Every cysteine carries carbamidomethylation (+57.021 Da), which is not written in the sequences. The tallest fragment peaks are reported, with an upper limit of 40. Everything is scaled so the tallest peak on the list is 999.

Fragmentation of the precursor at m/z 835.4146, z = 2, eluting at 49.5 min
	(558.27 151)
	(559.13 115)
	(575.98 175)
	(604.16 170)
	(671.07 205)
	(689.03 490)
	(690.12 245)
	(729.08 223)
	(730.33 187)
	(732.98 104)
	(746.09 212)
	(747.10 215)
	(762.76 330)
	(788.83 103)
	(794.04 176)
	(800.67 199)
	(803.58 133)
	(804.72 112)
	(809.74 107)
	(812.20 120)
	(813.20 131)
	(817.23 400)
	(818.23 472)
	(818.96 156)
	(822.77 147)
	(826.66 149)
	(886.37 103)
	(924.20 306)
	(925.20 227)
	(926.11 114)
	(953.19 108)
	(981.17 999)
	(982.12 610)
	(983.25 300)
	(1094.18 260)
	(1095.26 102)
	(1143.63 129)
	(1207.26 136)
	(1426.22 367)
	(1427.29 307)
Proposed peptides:
* SDMELLGPNNQNLPK (probable, 90%)
Elemental formula: C70H116N20O25S
Error: +0.3 ppm
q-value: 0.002
Neutral mass: 1668.815 Da
Marked peaks:
575.98,b5
604.16,y11++
671.07,b6-H2O
689.03,b6
690.12,b6 13C
746.09,b7
924.20,y8
925.20,y8 13C
981.17,y9
982.12,y9 13C

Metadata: Digestion: trypsin. Fragmentation | CID. Expect fragment mass errors of up to 0.5 m/z.